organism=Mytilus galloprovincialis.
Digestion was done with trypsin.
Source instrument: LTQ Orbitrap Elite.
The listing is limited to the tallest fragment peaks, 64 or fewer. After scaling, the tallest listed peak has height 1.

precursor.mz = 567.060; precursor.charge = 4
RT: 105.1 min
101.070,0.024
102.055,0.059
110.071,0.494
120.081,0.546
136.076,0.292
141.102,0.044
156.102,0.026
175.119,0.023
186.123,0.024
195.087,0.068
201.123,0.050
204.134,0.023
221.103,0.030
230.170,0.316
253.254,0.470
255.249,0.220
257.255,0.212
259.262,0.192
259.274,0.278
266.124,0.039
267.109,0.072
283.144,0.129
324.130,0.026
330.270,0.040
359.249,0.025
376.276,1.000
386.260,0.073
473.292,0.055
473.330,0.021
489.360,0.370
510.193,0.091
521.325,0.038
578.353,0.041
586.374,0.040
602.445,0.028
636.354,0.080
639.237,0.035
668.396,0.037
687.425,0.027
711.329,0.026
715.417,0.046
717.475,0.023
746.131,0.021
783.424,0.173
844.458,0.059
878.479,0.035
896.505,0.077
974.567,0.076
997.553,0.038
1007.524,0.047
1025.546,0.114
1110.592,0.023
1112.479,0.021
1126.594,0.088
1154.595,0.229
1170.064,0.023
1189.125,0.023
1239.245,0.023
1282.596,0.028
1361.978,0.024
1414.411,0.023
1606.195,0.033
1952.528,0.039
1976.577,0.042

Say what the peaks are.
376.276,y1 +K(+229.16)
489.360,y2 +I
602.445,y3 +L
717.475,y4 +D
974.567,y7 +GAE
668.396,b3 +FYK(+229.16)
783.424,b4 +D
896.505,b5 +L
1025.546,b6 +E
1154.595,b7 +E
359.249,y1-NH3
1007.524,b6-H2O
283.144,a2
997.553,a6
1126.594,a7
195.087,internal HG
266.124,internal HGA
267.109,internal EH
324.130,internal EHG
473.292,internal K(+229.16)D
521.325,internal YK(+229.16)
586.374,internal K(+229.16)DL
636.354,internal YK(+229.16)D
715.417,internal K(+229.16)DLE
102.055,imm E
110.071,imm H
120.081,imm F
136.076,imm Y
230.170,cleaved tag

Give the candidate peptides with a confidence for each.
FYK(+229.16)DLEEHGAEDLIK(+229.16), 99%

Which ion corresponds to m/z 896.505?
m/z 896.505 represents b5, namely the first 5 residues (FYKDL), charge 1+.